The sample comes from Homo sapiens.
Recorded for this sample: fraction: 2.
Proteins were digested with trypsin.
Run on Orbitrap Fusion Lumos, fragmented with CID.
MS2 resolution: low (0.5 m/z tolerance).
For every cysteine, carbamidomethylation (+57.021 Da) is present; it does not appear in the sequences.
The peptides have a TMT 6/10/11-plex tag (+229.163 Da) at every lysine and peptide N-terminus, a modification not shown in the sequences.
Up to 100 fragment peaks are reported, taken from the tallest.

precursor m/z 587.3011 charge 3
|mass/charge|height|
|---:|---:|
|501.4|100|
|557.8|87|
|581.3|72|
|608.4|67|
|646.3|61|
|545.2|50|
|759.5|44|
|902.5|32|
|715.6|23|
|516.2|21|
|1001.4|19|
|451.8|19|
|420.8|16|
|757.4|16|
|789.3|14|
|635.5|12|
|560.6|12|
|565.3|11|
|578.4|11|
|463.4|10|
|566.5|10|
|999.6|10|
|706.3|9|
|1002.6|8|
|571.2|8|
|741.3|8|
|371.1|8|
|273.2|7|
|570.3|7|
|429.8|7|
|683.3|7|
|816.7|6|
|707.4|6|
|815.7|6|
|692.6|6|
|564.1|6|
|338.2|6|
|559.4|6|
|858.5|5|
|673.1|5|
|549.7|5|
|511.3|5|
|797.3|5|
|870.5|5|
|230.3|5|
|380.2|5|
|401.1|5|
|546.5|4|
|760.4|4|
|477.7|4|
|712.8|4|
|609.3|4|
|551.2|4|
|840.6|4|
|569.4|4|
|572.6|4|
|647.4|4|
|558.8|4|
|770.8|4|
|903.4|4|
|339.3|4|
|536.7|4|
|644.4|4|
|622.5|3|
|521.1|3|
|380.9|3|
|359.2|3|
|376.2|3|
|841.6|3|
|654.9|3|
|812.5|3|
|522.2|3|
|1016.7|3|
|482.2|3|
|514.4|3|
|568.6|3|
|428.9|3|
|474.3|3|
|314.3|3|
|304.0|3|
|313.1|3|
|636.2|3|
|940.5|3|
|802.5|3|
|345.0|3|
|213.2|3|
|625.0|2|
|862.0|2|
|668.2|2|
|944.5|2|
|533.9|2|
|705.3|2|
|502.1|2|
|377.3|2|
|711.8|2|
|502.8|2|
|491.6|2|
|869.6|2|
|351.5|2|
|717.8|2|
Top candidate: AEDEDIVLTPDGTR (0.99)
Molecular formula: C71[13C]4H123N18[15N]O29
Error: -1.4 ppm
Source protein: Partitioning defective 3 homolog (PARD3, Q8TEW0)
Taxon: Homo sapiens
Measured neutral mass: 1758.881 Da
Stretches of unproven order: A1-D5, T9-R14
Ions assigned:
| m/z | ion |
|---|---|
| 501.4 | b7++ |
| 557.8 | b8++ |
| 581.3 | p-H2O+++ |
| 608.4 | y11++ or b9++ |
| 646.3 | y6 |
| 545.2 | y5 or b3 |
| 759.5 | y7 |
| 902.5 | b6 |
| 1001.4 | b7 |
| 451.8 | b6++ |
| 420.8 | y8-H2O++ |
| 789.3 | b5 |
| 1002.6 | b7 M+1 |
| 858.5 | y8 |
| 760.4 | y7 M+1 |
| 647.4 | y6 M+1 |
| 903.4 | b6 M+1 |